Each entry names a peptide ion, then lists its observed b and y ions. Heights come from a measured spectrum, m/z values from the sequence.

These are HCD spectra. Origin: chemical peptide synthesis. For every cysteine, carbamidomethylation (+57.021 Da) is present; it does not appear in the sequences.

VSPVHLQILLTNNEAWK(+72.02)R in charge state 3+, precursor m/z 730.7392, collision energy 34
632.351 (999) [y4]
175.119 (993) [y1]
874.515 (811) [b8]
1090.528 (766) [y8]
561.314 (755) [y3]
989.480 (689) [y7]
987.599 (616) [b9]
875.437 (577) [y6]
633.372 (457) [b6]
761.430 (419) [b7]
1203.612 (390) [y9]
375.235 (328) [y2]
187.108 (281) [b2]
520.288 (162) [b5]
1100.683 (159) [b10]
381.219 (114) [b7++]
437.761 (103) [b8++]
1316.696 (82) [y10]
1557.838 (62) [y12]
494.303 (53) [b9++]

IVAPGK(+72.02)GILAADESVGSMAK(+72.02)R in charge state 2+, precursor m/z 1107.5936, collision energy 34
1293.610 (999) [y12]
1406.694 (842) [y13]
1222.573 (824) [y11]
1576.800 (639) [y15]
1036.509 (462) [y9]
175.119 (411) [y1]
1151.536 (398) [y10]
965.999 (360) [y18++]
213.160 (314) [b2]
907.467 (286) [y8]
721.366 (279) [y6]
638.387 (256) [b6]
1519.778 (147) [y14]
820.435 (113) [y7]
1930.990 (111) [y18]
446.272 (90) [y3]
284.197 (82) [b3]
664.345 (70) [y5]
1001.517 (61) [y19++]
375.235 (57) [y2]
808.493 (51) [b8]
577.313 (43) [y4]

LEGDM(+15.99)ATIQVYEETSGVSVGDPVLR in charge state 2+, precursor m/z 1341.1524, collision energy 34
484.324 (999) [y4]
1607.791 (205) [y15]
175.119 (167) [y1]
842.473 (147) [y8]
656.373 (103) [y6]
1706.859 (98) [y16]
1186.643 (96) [y12]
1834.918 (88) [y17]
288.203 (81) [y2]
998.563 (80) [y10]
1085.595 (73) [y11]
1315.685 (66) [y13]
1444.728 (66) [y14]
1948.002 (34) [y18]
734.303 (30) [b7]
562.218 (29) [b5]
243.134 (28) [b2]
755.441 (28) [y7]
975.445 (26) [b9]
633.255 (25) [b6]

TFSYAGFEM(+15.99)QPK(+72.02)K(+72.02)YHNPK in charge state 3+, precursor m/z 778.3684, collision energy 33
1155.616 (999) [y8]
249.123 (496) [b2]
244.166 (294) [y2]
658.331 (226) [y5]
358.208 (210) [y3]
882.425 (198) [y13++]
858.447 (187) [y6]
917.943 (179) [y14++]
495.267 (175) [y4]
336.155 (149) [b3]
578.311 (148) [y8++]
1283.674 (98) [y9]
715.858 (88) [y10++]
1058.563 (86) [y7]
1042.991 (86) [y16++]
147.113 (83) [y1]
1430.710 (51) [y10]
780.380 (50) [y11++]
853.914 (43) [y12++]
1559.752 (43) [y11]
999.475 (42) [y15++]
248.137 (27) [y4++]
642.341 (17) [y9++]

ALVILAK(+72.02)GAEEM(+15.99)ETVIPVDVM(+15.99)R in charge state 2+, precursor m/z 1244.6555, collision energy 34
732.371 (999) [y6]
284.197 (264) [b3]
397.281 (257) [b4]
175.119 (227) [y1]
845.455 (171) [y7]
421.223 (146) [y3]
185.128 (134) [b2]
581.402 (125) [b6]
510.365 (82) [b5]
536.250 (79) [y4]
1707.793 (65) [y15]
838.540 (58) [b8]
781.518 (57) [b7]
944.523 (50) [y8]

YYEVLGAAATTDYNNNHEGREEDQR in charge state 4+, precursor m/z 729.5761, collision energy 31
303.178 (999) [y2]
327.134 (625) [b2]
1024.936 (572) [y17++]
456.177 (562) [b3]
989.418 (506) [y16++]
938.894 (445) [y15++]
830.857 (346) [y13++]
888.370 (322) [y14++]
1060.455 (318) [y18++]
1124.484 (191) [y20++]
175.119 (159) [y1]
1181.026 (122) [y21++]
555.245 (107) [b4]
683.627 (69) [y17+++]
749.325 (69) [y12++]
659.948 (68) [y16+++]
1095.973 (66) [y19++]
692.303 (55) [y11++]
418.204 (50) [y3]
554.240 (50) [y13+++]
707.306 (47) [y18+++]
445.210 (42) [y7++]
635.282 (42) [y10++]
547.247 (37) [y4]
749.992 (35) [y20+++]
796.388 (32) [b7]
499.886 (29) [y12+++]
725.350 (26) [b6]
676.290 (22) [y5]
938.462 (19) [b9]
578.260 (19) [y9++]
509.731 (16) [y8++]
668.329 (14) [b5]
867.425 (14) [b8]
340.156 (13) [y8+++]
1230.560 (9) [y22++]
1042.453 (6) [b19++]
1140.557 (3) [b11]
787.687 (2) [y21+++]
949.421 (2) [b17++]
1018.455 (2) [y8]

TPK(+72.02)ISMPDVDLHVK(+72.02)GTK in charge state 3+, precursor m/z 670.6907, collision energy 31
640.846 (999) [y11++]
505.298 (378) [y4]
371.216 (362) [y6++]
147.113 (333) [y1]
512.308 (325) [b4]
741.425 (277) [y6]
399.224 (273) [b3]
1280.684 (244) [y11]
806.424 (182) [y14++]
604.366 (164) [y5]
305.182 (151) [y3]
730.380 (131) [b6]
300.174 (129) [b5++]
706.366 (125) [y12++]
969.536 (123) [y8]
427.758 (122) [y7++]
485.272 (120) [y8++]
534.806 (108) [y9++]
199.108 (78) [b2]
1183.632 (76) [y10]
942.460 (74) [b8]
599.340 (64) [b5]
827.433 (59) [b7]
749.882 (57) [y13++]
853.445 (53) [b14++]
854.509 (52) [y7]
1068.605 (52) [y9]
703.853 (52) [b12++]
906.482 (50) [y15++]
592.320 (45) [y10++]
955.009 (39) [y16++]
881.956 (34) [b15++]
521.268 (30) [b9++]
248.160 (27) [y2]
753.387 (24) [b13++]
1411.725 (11) [y12]
1156.555 (8) [b10]
1498.757 (7) [y13]
1406.698 (4) [b12]

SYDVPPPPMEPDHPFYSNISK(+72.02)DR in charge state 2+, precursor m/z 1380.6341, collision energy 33
1051.486 (999) [y17++]
366.130 (799) [b3]
1435.696 (731) [y11]
1298.638 (557) [y10]
1100.012 (513) [y18++]
1148.539 (448) [y19++]
1647.776 (323) [y13]
175.119 (238) [y1]
1002.960 (223) [y16++]
251.103 (182) [b2]
562.251 (74) [b5]
891.453 (71) [y7]
804.421 (68) [y6]
1201.585 (68) [y9]
1054.516 (66) [y8]
824.392 (64) [y13++]
465.198 (53) [b4]
577.294 (50) [y4]
1550.723 (43) [y12]
659.304 (43) [b6]
690.378 (39) [y5]
954.433 (35) [y15++]
490.262 (32) [y3]
1907.859 (31) [y15]
888.913 (21) [y14++]

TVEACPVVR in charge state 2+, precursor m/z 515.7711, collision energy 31
830.419 (999) [y7]
201.123 (457) [b2]
701.376 (352) [y6]
470.309 (302) [y4]
175.119 (192) [y1]
630.339 (175) [y5]
330.166 (87) [b3]
401.203 (37) [b4]
315.673 (34) [y5++]
235.658 (28) [y4++]
274.187 (22) [y2]
757.355 (11) [b7]
929.487 (9) [y8]
373.256 (6) [y3]
351.192 (5) [y6++]
415.713 (4) [y7++]
856.423 (4) [b8]
561.234 (3) [b5]
465.247 (2) [y8++]

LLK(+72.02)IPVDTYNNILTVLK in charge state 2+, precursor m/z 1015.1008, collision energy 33
427.292 (999) [b3]
1489.826 (453) [y13]
227.175 (70) [b2]
1293.705 (51) [y11]
540.376 (42) [b4]
1178.678 (42) [y10]
573.397 (42) [y5]
460.313 (36) [y4]
1602.910 (36) [y14]
260.197 (32) [y2]
914.567 (28) [y8]
745.417 (27) [y13++]
147.113 (24) [y1]
800.524 (23) [y7]
1077.630 (23) [y9]
686.481 (22) [y6]
1343.721 (20) [b11]
1392.773 (16) [y12]
359.265 (13) [y3]
801.959 (5) [y14++]

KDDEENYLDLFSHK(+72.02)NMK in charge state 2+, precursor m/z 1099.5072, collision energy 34
592.312 (999) [y4]
1191.583 (957) [y9]
816.403 (945) [y6]
1076.556 (851) [y8]
729.371 (838) [y5]
392.196 (666) [y3]
963.472 (637) [y7]
1304.667 (585) [y10]
1122.459 (538) [b9]
617.241 (453) [b5]
244.129 (378) [b2]
1581.773 (365) [y12]
359.156 (361) [b3]
1007.432 (354) [b8]
960.934 (323) [b15++]
488.199 (278) [b4]
894.348 (272) [b7]
1467.730 (271) [y11]
1235.543 (257) [b10]
147.113 (209) [y1]
1606.702 (208) [b13]
278.153 (201) [y2]
731.284 (188) [b6]
1469.643 (152) [b12]
1710.816 (136) [y13]
1382.611 (133) [b11]
903.913 (92) [b14++]